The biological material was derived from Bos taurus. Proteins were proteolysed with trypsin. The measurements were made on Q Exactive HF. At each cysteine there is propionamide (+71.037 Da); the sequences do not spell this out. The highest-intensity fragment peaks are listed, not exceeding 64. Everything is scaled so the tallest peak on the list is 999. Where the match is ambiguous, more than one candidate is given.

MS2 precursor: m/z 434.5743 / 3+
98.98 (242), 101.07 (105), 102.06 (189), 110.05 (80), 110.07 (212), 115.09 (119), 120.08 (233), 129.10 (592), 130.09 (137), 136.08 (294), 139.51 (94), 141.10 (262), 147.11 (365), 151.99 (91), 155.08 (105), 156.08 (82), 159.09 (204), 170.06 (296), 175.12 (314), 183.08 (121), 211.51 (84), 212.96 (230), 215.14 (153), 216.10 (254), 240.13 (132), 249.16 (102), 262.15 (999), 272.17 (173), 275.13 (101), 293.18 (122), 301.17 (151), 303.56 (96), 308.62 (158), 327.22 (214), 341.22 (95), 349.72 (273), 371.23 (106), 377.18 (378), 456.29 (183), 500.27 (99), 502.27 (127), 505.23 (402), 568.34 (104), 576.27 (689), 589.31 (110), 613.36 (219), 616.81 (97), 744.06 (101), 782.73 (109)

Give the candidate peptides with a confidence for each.
LEKELLAQDSR, high, 99%

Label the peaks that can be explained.
- imm(Q), 101.07
- imm(E), 102.06
- y_1, 175.12
- a_2, 215.14
- y_2, 262.15
- b_3, 371.23
- y_3, 377.18
- b_4, 500.27
- y_4, 505.23
- y_5, 576.27
- b_5, 613.36

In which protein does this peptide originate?
D-aspartate oxidase (DDO, P31228), residues 286 to 296.

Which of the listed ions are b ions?
b3, b4 and b5.

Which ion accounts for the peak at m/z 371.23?
The identity of the m/z 371.23 peak is b_3: the first 3 residues (LEK), charge 1+.

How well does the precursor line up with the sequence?
A theoretical m/z of 434.5735 puts the error at +1.8 ppm.